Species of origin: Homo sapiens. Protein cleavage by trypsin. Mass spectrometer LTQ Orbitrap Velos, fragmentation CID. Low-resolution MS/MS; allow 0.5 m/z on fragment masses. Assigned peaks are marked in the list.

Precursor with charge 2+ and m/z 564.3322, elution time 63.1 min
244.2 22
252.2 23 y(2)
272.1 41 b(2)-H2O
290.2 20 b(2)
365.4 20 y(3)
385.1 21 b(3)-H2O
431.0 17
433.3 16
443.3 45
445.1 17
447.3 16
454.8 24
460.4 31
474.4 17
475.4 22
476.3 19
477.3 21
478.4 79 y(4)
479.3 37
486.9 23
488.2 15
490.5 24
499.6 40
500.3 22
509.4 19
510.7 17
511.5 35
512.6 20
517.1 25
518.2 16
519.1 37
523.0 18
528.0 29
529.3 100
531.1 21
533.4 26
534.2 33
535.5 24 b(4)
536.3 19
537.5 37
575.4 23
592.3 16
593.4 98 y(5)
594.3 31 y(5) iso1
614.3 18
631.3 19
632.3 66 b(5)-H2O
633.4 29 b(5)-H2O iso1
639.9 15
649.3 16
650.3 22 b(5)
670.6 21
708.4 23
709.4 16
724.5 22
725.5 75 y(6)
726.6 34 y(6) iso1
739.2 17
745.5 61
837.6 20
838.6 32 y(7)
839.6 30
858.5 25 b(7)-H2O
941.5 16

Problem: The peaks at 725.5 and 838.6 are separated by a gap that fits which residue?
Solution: They sit 113.1 apart, and that matches leucine or isoleucine (L/I) (residue mass 113.1).

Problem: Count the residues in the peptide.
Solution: 9 amino acid residues.

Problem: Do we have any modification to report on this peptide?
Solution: Yes, this peptide carries carbamidomethylation on C2, a SILAC label on K4 and a SILAC label on K9.

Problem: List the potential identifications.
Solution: EC(+57.02)IK(+4.03)DILTK(+4.03) (prob. 99%)

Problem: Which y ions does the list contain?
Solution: y2, y3, y4, y5, y6 and y7.

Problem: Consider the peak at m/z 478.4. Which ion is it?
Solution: The peak at m/z 478.4 belongs to y(4), i.e. the last 4 residues (ILTK), charge 1+.